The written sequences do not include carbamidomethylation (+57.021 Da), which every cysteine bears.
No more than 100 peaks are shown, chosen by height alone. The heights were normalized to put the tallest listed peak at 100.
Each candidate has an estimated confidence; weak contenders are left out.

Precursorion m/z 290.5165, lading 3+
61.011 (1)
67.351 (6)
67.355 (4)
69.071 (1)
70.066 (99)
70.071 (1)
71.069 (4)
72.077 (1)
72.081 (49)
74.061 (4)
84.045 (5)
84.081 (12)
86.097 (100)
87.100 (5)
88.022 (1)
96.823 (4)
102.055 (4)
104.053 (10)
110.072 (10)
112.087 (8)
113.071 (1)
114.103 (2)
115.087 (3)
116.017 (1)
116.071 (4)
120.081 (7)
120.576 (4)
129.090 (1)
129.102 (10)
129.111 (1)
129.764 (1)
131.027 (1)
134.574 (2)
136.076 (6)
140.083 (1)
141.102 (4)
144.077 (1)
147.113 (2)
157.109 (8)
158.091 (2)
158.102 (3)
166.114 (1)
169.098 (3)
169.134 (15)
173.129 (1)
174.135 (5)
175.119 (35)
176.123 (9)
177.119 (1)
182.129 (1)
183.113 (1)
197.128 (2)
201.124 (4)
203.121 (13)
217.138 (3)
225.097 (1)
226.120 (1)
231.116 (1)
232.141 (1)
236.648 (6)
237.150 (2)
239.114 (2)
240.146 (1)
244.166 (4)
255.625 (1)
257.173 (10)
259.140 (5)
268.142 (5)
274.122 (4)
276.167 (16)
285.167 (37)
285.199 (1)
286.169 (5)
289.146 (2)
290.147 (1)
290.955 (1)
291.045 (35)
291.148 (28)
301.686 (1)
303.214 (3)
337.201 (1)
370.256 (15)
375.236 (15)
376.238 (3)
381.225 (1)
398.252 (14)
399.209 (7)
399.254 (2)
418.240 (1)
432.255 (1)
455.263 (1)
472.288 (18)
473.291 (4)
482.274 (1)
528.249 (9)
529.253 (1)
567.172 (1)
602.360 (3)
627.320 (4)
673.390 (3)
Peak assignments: immonium P 70.066; immonium P iso1 71.069; immonium V 72.081; immonium T 74.061; immonium Q-NH3 84.045; immonium L/I 86.097; immonium L/I iso1 87.100; immonium R-NH3 112.087; a1 129.111; b2-NH3 2+ 134.574; y1-H2O 157.109; y1-NH3 158.091; y4 3+ 158.102; internal PV-CO 169.134; internal VT-CO 173.129; y1 175.119; y1 iso1 176.123; internal VT-H2O 183.113; internal PV 197.128; internal VT 201.124; y4 2+ 236.648; y4 2+ iso1 237.150; a2 257.173; y2-NH3 259.140; b2-NH3 268.142; y2 276.167; b2 285.167; b2 iso1 286.169; a3 370.256; y3 375.236; y3 iso1 376.238; b3-NH3 381.225; b3 398.252; b3 iso1 399.254; y4-NH3 455.263; y4 472.288; y4 iso1 473.291
Putative peptide: RQLPVTR (confidence 0.95)
PTMs: none; Molecular formula: C37H68N14O10; Mass error: +3.9 ppm; Matched intensity: 67%; Cleavages seen: 5 of 6

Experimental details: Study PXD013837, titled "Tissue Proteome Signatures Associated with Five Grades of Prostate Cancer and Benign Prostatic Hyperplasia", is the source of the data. The biological material was derived from Homo sapiens. Conditions of this sample: material: prostate tissue; clinical group: benign prostatic hyperplasia. The sample was digested using trypsin. The spectra come from Q Exactive, and fragmentation was by HCD.